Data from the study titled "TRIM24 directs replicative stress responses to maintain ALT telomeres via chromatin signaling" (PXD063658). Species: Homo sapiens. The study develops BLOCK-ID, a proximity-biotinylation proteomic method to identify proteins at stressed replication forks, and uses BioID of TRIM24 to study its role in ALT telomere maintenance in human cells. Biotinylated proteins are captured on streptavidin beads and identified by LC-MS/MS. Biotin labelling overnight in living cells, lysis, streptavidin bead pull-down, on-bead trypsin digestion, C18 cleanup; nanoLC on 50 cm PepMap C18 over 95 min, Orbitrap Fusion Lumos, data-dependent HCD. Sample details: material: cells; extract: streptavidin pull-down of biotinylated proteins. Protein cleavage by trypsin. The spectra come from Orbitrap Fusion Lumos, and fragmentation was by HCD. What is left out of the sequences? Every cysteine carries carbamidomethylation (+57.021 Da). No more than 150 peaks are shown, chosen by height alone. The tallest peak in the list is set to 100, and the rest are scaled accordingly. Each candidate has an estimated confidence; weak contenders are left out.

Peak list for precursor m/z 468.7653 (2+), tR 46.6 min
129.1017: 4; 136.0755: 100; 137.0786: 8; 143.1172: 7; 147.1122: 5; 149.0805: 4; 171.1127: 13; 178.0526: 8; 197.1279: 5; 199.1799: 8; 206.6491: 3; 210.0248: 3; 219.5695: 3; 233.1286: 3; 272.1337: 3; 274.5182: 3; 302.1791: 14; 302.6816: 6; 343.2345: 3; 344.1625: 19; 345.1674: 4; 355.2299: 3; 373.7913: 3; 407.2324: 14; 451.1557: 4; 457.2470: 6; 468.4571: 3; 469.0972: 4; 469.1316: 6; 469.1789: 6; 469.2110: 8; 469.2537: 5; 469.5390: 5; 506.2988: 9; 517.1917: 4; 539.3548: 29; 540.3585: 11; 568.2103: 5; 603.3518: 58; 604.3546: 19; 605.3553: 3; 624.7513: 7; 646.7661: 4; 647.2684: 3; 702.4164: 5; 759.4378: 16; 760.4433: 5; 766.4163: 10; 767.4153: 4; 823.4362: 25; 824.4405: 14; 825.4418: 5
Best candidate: IGYPVM[Oxidation]IK
Chance of being right: 0.99
Modified residues: oxidation on M6
Calculated mass: 935.5150 Da
Precursor error: +1.1 ppm
Matched intensity: 80%
Bond coverage: 6 of 7
Annotation:
129.1017 → y1-H2O+
136.0755 → imm. Y
137.0786 → imm. Y iso1
143.1172 → a2+
147.1122 → y1+
171.1127 → b2+
197.1279 → int. PV
302.1791 → y5++
302.6816 → y5++ iso1
343.2345 → y3-CH4SO+
344.1625 → int. PVM[Oxidation]
345.1674 → int. PVM[Oxidation] iso1
407.2324 → y3+
457.2470 → int. PVM[Oxidation]I
506.2988 → y4+
539.3548 → y5-CH4SO+
540.3585 → y5-CH4SO+ iso1
603.3518 → y5+
604.3546 → y5+ iso1
605.3553 → y5+ iso2
702.4164 → y6-CH4SO+
759.4378 → y7-CH4SO+
760.4433 → y7-CH4SO+ iso1
766.4163 → y6+
767.4153 → y6+ iso1
823.4362 → y7+
824.4405 → y7+ iso1
825.4418 → y7+ iso2